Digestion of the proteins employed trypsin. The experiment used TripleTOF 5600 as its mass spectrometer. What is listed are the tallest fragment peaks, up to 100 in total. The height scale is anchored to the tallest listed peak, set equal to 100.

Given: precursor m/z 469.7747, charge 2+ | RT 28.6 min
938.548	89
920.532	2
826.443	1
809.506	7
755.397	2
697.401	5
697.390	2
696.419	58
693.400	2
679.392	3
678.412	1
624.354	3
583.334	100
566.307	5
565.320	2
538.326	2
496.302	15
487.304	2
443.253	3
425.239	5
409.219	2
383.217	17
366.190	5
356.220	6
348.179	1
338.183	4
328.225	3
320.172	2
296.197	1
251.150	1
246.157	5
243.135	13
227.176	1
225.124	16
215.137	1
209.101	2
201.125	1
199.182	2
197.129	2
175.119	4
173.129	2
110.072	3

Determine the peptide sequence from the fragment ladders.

The precursor m/z of 469.7747 at charge 2+ translates to a neutral mass of 937.535 Da.

y series | from C-terminus | start H2O + H+ (19.018):
y1 175.119: +156.101 = R
y2 246.157: +71.038 = A
y3 383.217: +137.060 = H
y4 496.302: +113.085 = L/I
y5 583.334: +87.032 = S
y6 696.419: +113.085 = L/I
y7 809.506: +113.087 = L/I
Step from the final y ion to the whole peptide (MH+): 129.04 = a mass that would fit E

b ladder (N-terminus first), start = proton (1.007):
b2 243.135: +242.128 = a gap, perhaps E + L/I, or K + N
b3 356.220: +113.085 = L/I
b4 443.253: +87.033 = S
b6 693.400: +250.147 = a gap, perhaps H + L/I
Beyond the last b ion, up to the whole peptide (MH+, less water): 227.13 = a gap, perhaps A + R, or L/I + N, or Q + V

What the steps support is <gap 129.04>LLSLHAR; they leave the rest open. L = Leu or Ile.

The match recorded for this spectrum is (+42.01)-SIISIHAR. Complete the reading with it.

- (+42.01)-S: calculated 129.043, observed 129.04
The whole peptide comes to 937.535 Da, against 937.535 measured.

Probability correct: 99%
Marked peaks:
mz,ion
110.07,imm(H)
173.13,internal IS-CO
175.12,y1
199.18,internal II-CO
201.13,internal IS
215.14,a2
225.12,b2-H2O
227.18,internal II
243.14,b2
246.16,y2
251.15,internal IH
320.17,internal SIH-H2O
328.23,a3
338.18,internal SIH
356.22,b3
366.19,y3-NH3
383.22,y3
409.22,internal SIHA
425.24,b4-H2O
443.25,b4
496.30,y4
538.33,b5-H2O
565.32,y5-H2O
566.31,y5-NH3
583.33,y5
678.41,y6-H2O
679.39,y6-NH3
693.40,b6
696.42,y6
809.51,y7
938.55,parent